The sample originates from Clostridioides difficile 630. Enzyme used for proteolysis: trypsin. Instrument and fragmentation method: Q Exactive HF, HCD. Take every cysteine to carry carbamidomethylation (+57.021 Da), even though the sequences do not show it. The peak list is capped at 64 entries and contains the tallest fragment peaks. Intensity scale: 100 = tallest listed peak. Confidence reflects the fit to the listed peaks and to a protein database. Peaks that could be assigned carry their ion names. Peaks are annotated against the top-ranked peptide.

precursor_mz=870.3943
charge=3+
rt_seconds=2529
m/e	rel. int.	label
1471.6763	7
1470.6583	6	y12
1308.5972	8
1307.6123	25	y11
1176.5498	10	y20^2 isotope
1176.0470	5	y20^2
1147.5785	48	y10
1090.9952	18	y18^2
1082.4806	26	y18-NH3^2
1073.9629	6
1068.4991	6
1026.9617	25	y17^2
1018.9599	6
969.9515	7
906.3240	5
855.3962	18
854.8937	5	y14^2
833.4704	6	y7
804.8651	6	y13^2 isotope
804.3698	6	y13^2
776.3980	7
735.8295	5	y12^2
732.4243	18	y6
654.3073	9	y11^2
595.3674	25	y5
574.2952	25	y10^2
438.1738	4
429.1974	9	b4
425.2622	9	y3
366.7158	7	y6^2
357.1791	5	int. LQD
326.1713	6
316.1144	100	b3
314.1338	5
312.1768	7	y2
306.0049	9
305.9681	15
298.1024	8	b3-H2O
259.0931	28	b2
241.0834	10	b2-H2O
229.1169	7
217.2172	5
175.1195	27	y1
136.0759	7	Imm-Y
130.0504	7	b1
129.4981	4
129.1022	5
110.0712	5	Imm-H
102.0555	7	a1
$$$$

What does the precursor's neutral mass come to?
By the relation M = (m/z − 1.00728) × 3, M is 2608.161 Da.

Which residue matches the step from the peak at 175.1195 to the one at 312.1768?
The spacing comes out at 137.0573. That corresponds to histidine (H), residue mass 137.0589.

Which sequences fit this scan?
(+27.99)-TEGLQDTQTHYCPGCTHGIIHR, 0.90

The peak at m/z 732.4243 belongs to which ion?
The ion y6 accounts for m/z 732.4243: the last 6 residues (HGIIHR), charge 1+.